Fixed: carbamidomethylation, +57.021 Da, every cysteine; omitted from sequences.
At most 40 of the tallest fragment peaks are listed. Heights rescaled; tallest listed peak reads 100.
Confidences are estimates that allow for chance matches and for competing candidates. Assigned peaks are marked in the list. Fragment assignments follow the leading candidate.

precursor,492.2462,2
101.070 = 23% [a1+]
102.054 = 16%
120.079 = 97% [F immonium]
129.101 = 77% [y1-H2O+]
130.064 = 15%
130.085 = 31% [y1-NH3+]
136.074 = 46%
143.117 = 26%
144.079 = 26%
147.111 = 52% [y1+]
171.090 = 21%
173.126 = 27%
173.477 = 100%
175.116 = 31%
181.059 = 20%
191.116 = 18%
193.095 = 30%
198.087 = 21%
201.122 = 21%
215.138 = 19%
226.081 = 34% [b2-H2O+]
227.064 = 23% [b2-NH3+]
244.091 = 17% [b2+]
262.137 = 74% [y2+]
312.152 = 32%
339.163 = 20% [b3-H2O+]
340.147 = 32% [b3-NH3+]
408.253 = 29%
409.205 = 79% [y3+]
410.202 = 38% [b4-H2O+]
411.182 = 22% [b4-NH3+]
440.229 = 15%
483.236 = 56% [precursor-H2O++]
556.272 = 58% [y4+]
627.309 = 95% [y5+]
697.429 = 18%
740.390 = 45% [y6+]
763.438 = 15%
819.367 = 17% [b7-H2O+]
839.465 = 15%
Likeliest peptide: QDIAFFDK, probability 0.99
Modifications: none; Precursor error: +1.9 ppm; Matched intensity: 61%; Neutral mass: 982.478 Da; Residues whose order the peaks leave open: Q1-D2

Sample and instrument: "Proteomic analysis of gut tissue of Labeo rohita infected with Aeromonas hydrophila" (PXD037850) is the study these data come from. This sample is of Labeo rohita origin. The sample: material: intestine tissue; treatment: vehicle (PBS injection); time: 48 hours post infection. The proteins underwent trypsin digestion. The instrument in this experiment was Orbitrap Fusion; ions were fragmented by HCD.